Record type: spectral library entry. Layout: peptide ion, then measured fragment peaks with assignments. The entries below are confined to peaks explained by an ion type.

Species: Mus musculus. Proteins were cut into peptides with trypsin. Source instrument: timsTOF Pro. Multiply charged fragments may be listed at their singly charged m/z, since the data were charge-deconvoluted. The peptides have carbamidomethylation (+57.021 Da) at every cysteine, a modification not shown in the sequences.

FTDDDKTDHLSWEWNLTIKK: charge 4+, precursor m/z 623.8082
275.206 18 y2
471.326 10 y4-18
489.336 54 y4
594.760 10 b10^2
602.421 46 y5
716.465 61 y6
885.515 16 y7-17
902.545 25 y7
945.898 16 b15^2
1047.438 11 a9
1075.425 13 b9
1257.541 16 b11-18
1275.559 22 b11
1572.661 19 b13-18
1590.662 48 b13
2129.044 19 y17
2226.076 30 y18-18
2244.105 31 y18
2327.119 27 y19-18
2345.130 100 y19
P(correct): 0.99